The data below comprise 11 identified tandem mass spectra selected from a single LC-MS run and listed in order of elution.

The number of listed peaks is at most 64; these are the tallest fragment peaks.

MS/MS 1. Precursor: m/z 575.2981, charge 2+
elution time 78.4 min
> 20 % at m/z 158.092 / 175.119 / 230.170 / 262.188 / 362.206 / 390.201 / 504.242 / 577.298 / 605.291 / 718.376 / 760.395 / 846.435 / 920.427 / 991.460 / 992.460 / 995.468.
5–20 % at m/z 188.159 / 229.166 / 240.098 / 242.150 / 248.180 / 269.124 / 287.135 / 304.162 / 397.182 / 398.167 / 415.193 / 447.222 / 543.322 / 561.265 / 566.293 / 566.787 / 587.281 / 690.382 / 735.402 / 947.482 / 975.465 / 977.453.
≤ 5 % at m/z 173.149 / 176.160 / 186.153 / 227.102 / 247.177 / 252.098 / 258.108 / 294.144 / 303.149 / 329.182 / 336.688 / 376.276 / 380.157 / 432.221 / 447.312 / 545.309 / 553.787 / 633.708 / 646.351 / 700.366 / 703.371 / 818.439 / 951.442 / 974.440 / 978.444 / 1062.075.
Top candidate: (tmt)-C(cam)GGTLQER
Conf.: 99%
Taxon: Homo sapiens
Fragment annotation:
158.09: y1-NH3
175.12: y1
230.17: intact tag
240.10: internal QE-H2O
242.15: internal LQ
258.11: internal QE
287.14: y2-NH3
304.16: y2
329.18: internal GGTL
362.21: a1
390.20: b1
415.19: y3-NH3
432.22: y3
447.22: b2
504.24: b3
545.31: y4
566.29: prec-H2O 2+
566.79: prec-NH3 2+
577.30: a4
587.28: b4-H2O
605.29: b4
646.35: y5
690.38: a5
700.37: b5-H2O
703.37: y6
718.38: b5
760.40: y7
818.44: a6
846.44: b6

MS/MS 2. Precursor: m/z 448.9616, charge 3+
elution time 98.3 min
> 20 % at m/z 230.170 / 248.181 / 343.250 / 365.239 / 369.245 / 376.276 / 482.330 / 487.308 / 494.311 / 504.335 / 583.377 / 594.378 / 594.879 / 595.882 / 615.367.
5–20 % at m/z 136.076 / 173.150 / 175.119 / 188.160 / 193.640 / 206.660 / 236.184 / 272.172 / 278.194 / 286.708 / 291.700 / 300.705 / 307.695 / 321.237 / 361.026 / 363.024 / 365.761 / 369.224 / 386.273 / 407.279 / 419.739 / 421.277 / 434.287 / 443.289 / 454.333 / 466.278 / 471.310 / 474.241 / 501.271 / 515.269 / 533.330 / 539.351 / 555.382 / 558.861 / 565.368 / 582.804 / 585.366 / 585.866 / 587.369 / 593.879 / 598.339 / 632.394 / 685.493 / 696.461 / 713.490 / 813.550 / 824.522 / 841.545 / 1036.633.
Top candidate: (tmt)-RLTLQQK(tmt)
Conf.: 99%
Fragment annotation:
193.64: b1 2+
230.17: intact tag
291.70: b3-H2O 2+
300.71: b3 2+
376.28: y1
386.27: b1
421.28: b5 2+
443.29: prec-NH3 3+
482.33: b2-NH3
487.31: y2-NH3
504.34: y2
583.38: b3-NH3
615.37: y3-NH3
632.39: y3
685.49: a4
696.46: b4-NH3
713.49: b4
813.55: a5
824.52: b5-NH3
841.55: b5

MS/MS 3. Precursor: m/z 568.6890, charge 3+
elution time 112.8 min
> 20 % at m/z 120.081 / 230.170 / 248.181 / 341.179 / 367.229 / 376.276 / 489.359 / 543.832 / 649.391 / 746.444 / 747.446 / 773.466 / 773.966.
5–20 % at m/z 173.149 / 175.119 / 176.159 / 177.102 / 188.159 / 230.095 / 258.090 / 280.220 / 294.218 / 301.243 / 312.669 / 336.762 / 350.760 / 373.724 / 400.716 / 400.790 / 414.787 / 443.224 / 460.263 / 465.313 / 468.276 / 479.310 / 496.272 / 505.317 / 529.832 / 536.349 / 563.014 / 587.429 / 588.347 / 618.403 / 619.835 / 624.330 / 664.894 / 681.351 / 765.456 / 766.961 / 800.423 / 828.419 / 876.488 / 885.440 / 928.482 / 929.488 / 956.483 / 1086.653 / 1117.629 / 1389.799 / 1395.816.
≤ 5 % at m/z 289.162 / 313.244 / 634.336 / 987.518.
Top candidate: (tmt)-K(tmt)LQEEIEK(tmt)
Conf.: 85%
Other candidates: (tmt)-K(tmt)IQEELEK(tmt) (prob. 5%); (tmt)-K(tmt)IQEEIEK(tmt) (prob. 5%)
The sequence fits with Ile and with Leu.
Fragment annotation (top candidate):
230.17: intact tag
294.22: b1 2+
350.76: b2 2+
376.28: y1
414.79: b3 2+
479.31: b4 2+
505.32: y2
543.83: b5 2+
563.01: prec-NH3 3+
587.43: b1
618.40: y3
664.89: b7 2+
747.45: y4
876.49: y5
987.52: y6-NH3
1086.65: b5
1117.63: y7

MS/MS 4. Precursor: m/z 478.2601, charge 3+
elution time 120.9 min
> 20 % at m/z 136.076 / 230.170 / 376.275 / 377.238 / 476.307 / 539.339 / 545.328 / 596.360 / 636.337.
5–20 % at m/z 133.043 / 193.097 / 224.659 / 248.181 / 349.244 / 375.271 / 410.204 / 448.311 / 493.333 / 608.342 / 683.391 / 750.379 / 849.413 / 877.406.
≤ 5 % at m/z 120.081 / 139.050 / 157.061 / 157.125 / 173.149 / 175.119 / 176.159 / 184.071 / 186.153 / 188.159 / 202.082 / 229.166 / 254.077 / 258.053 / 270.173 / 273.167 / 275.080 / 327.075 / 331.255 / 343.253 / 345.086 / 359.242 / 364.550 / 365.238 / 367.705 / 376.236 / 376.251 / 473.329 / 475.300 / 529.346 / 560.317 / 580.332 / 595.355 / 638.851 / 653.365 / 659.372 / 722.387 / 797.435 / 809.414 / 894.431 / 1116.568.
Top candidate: (tmt)-FVC(cam)NSGYK(tmt)
Conf.: 99%
Taxon: Homo sapiens
Fragment annotation:
120.08: immonium F
133.04: immonium C(cam)
136.08: immonium Y
184.07: internal NS-H2O
202.08: internal NS
230.17: intact tag
270.17: y2 2+
275.08: internal C(cam)N
349.24: a1
376.28: y1
377.24: b1
448.31: a2
476.31: b2
539.34: y2
596.36: y3
608.34: a3
636.34: b3
683.39: y4
722.39: a4
750.38: b4
797.44: y5
877.41: b6-NH3
894.43: b6

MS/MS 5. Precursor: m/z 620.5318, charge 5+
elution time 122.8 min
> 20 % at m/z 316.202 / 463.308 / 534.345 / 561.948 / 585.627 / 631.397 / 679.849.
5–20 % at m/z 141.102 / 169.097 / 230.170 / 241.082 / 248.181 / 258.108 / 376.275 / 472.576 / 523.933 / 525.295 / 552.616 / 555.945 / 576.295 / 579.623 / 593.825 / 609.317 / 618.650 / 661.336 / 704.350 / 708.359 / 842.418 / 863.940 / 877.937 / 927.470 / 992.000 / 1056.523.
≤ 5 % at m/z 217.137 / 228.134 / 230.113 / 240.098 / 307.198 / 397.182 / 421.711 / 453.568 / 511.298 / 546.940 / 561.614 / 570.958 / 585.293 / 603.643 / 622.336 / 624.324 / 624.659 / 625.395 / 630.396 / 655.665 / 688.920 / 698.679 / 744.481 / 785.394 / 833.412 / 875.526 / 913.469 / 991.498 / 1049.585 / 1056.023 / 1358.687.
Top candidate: (tmt)-GRPAPGFHHGDGPGNAVQEIMIPASK(tmt)
Conf.: 99%
Taxon: Homo sapiens
Fragment annotation:
141.10: internal PA-CO
169.10: internal PA
228.13: internal VQ
230.11: internal QE-CO
230.17: intact tag
240.10: internal QE-H2O
258.11: internal QE
307.20: y4-H2O 2+
316.20: y4 2+
376.28: y1
453.57: b11 3+
463.31: y2
472.58: b12 3+
523.93: b14 3+
525.30: b8 2+
534.35: y3
561.95: b15 3+
585.63: b16 3+
593.83: b9 2+
618.65: b17 3+
622.34: b10 2+
631.40: y4
661.34: b18 3+
679.85: b11 2+
704.35: b19 3+
708.36: b12 2+
744.48: y5
785.39: b14 2+
833.41: b15-H2O 2+
842.42: b15 2+
875.53: y6
877.94: b16 2+
927.47: b17 2+
991.50: b18 2+
992.00: b18 2+ M+1
1049.59: b8
1056.02: b19 2+
1056.52: b19 2+ M+1
1358.69: b11

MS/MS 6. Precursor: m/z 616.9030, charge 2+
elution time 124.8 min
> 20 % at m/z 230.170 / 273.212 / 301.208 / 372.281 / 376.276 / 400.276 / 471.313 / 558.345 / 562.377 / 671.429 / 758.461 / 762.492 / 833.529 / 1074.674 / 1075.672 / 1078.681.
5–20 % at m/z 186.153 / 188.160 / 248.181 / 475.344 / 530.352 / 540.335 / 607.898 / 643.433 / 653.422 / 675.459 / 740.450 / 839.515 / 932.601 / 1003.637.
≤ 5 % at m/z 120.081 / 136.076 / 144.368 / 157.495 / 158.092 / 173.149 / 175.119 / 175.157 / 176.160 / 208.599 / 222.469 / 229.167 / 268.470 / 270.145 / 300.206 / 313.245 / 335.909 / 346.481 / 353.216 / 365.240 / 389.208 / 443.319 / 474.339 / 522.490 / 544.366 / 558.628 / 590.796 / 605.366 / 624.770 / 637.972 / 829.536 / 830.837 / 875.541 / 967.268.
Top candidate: (tmt)-AVASLSVK(tmt)
Conf.: 99%
Taxon: Homo sapiens
Fragment annotation:
230.17: intact tag
273.21: a1
301.21: b1
372.28: a2
376.28: y1
400.28: b2
443.32: a3
471.31: b3
475.34: y2
530.35: a4
540.34: b4-H2O
544.37: y3-H2O
558.35: b4
562.38: y3
607.90: prec-H2O 2+
643.43: a5
653.42: b5-H2O
671.43: b5
675.46: y4
740.45: b6-H2O
758.46: b6
762.49: y5
833.53: y6
839.52: b7-H2O
932.60: y7

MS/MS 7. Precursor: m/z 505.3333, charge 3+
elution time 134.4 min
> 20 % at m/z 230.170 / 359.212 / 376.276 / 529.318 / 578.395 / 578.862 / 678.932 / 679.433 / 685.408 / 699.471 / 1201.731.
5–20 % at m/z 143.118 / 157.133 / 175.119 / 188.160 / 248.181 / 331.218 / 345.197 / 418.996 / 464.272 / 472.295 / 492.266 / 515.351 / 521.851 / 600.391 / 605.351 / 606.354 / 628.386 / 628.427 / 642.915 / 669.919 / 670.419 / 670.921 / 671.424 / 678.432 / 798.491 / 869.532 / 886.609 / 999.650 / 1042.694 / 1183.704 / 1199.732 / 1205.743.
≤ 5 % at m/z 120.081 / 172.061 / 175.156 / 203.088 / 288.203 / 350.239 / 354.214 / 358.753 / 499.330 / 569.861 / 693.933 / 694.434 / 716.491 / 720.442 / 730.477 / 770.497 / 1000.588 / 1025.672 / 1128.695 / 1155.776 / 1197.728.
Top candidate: (tmt)-ELGVGIALRK(tmt)
Conf.: 99%
Taxon: Homo sapiens
Fragment annotation:
230.17: intact tag
331.22: a1
350.24: y4-NH3 2+
358.75: y4 2+
359.21: b1
376.28: y1
472.30: b2
499.33: prec-H2O 3+
515.35: y2-NH3
521.85: y8 2+
529.32: b3
569.86: b9 2+
578.40: y9 2+
600.39: a4
628.39: b4
685.41: b5
699.47: y4-NH3
770.50: a6
798.49: b6
869.53: b7
886.61: y6
1025.67: y8-NH3
1042.69: y8
1155.78: y9

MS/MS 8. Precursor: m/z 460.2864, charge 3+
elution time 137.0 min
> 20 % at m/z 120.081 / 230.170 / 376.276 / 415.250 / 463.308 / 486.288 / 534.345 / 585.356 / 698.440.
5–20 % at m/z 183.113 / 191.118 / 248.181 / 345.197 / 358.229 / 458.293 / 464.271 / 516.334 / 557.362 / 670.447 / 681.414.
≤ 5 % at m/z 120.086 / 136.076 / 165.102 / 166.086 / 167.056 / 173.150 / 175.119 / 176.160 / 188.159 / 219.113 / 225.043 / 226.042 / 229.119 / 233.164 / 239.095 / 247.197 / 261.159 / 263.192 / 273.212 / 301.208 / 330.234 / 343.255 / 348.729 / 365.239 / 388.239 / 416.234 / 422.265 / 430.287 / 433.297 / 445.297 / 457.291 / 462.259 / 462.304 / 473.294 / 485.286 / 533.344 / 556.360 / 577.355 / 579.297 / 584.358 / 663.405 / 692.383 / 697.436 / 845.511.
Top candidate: (tmt)-QGAVLFASK(tmt)
Conf.: 99%
Taxon: Homo sapiens
Fragment annotation:
120.08: immonium F
191.12: internal FA-CO
219.11: internal FA
230.17: intact tag
233.16: internal LF-CO
261.16: internal LF
330.23: a1
358.23: b1
376.28: y1
415.25: b2
445.30: y2-H2O
458.29: a3
463.31: y2
486.29: b3
516.33: y3-H2O
534.35: y3
557.36: a4
585.36: b4
663.41: y4-H2O
670.45: a5
681.41: y4
698.44: b5
845.51: b6

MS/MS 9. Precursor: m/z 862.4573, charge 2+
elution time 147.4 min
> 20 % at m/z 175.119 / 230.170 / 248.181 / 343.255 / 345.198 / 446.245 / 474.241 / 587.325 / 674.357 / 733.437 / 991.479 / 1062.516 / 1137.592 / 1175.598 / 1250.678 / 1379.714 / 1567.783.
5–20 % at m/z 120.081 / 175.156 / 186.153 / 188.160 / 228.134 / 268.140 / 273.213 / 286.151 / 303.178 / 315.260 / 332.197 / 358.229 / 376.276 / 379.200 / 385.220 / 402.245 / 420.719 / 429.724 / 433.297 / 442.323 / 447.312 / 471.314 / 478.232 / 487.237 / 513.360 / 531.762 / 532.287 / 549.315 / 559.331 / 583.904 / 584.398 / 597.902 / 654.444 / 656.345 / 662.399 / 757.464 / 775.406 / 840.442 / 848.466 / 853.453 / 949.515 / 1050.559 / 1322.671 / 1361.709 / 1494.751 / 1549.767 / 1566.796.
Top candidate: (tmt)-DEISTTDAIFVQR
Conf.: 99%
Taxon: Homo sapiens
Fragment annotation:
120.08: immonium F
175.12: y1
228.13: internal VQ
230.17: intact tag
286.15: y2-NH3
303.18: y2
332.20: internal AIF
345.20: b1
385.22: y3-NH3
402.25: y3
446.25: a2
474.24: b2
532.29: y4-NH3
549.32: y4
559.33: a3
587.33: b3
656.35: b4-H2O
662.40: y5
674.36: b4
733.44: y6
775.41: b5
848.47: y7
853.45: prec-H2O 2+
949.52: y8
991.48: b7
1050.56: y9
1062.52: b8
1137.59: y10
1175.60: b9
1250.68: y11
1322.67: b10
1361.71: y12-H2O
1379.71: y12

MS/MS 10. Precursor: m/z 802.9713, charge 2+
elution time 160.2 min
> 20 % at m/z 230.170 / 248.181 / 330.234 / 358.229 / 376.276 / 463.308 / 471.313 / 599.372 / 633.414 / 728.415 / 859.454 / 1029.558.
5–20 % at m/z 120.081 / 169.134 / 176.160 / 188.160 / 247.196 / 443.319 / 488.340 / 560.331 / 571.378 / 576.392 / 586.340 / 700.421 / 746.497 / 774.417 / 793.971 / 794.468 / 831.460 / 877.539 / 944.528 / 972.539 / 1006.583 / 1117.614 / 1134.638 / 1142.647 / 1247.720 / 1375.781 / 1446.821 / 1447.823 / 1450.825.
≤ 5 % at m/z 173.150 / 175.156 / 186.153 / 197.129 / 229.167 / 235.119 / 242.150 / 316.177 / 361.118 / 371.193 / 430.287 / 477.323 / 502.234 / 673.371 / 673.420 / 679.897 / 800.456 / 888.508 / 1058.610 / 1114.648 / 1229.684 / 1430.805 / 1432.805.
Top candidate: (tmt)-QLQEMLGLSK(tmt)
Conf.: 90%
Taxon: Homo sapiens
Fragment annotation:
230.17: intact tag
242.15: internal LQ
330.23: a1
358.23: b1
371.19: internal LQE
376.28: y1
443.32: a2
463.31: y2
471.31: b2
502.23: internal LQEM
571.38: a3
576.39: y3
599.37: b3
633.41: y4
700.42: a4
728.42: b4
746.50: y5
793.97: prec-H2O 2+
794.47: prec-NH3 2+
831.46: a5
859.45: b5
877.54: y6
972.54: b6
1006.58: y7
1029.56: b7
1114.65: a8
1117.61: y8-NH3
1134.64: y8
1142.65: b8
1229.68: b9
1247.72: y9

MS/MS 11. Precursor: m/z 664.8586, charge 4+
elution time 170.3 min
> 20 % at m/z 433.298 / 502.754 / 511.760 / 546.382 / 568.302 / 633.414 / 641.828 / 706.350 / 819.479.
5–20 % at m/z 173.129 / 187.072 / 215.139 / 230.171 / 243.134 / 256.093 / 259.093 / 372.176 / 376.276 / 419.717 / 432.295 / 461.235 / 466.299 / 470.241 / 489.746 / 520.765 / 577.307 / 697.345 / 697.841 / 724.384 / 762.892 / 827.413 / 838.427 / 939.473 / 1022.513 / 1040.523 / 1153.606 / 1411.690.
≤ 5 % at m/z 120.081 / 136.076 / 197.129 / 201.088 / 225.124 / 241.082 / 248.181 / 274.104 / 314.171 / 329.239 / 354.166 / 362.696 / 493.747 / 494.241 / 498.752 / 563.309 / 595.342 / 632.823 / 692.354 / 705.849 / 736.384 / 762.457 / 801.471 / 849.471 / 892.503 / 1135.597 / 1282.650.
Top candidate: (tmt)-VHEENTTIEELEALGESLGK(tmt)
Conf.: 99%
Taxon: Homo sapiens
Fragment annotation:
187.07: internal GE
197.13: internal TI-H2O
201.09: internal EA
215.14: internal TI
225.12: internal IE-H2O
230.17: intact tag
241.08: internal EE-H2O
243.13: internal IE
256.09: internal GES-H2O
259.09: internal EE
274.10: internal GES
314.17: internal LEA
329.24: b1
354.17: internal IEE-H2O
362.70: b4 2+
372.18: internal IEE
376.28: y1
419.72: b5 2+
433.30: y2
461.24: b6-H2O 2+
466.30: b2
470.24: b6 2+
511.76: b7-H2O 2+
520.77: b7 2+
546.38: y3
568.30: b8-H2O 2+
577.31: b8 2+
595.34: b3
632.82: b9-H2O 2+
633.41: y4
641.83: b9 2+
697.35: b10-H2O 2+
697.84: b10-NH3 2+
706.35: b10 2+
724.38: b4
762.46: y5
762.89: b11 2+
801.47: y6-H2O
819.48: y6
827.41: b12 2+
838.43: b5
939.47: b6
1022.51: b7-H2O
1040.52: b7
1135.60: b8-H2O
1153.61: b8
1282.65: b9
1411.69: b10

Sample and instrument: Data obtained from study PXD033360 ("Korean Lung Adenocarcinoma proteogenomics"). The origin of the sample is Homo sapiens. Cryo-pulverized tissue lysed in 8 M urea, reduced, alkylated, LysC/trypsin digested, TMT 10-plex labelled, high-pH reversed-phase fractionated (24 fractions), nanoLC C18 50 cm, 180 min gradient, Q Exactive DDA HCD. Sample conditions: material: lung tissue; clinical group: never-smoker lung adenocarcinoma without EGFR or ALK alteration; extract: tryptic peptides, high-pH reversed-phase fraction, global proteome; fraction: 20. The peptides come from proteins digested with trypsin. Peptides were fragmented with HCD and the spectra were recorded on Q Exactive.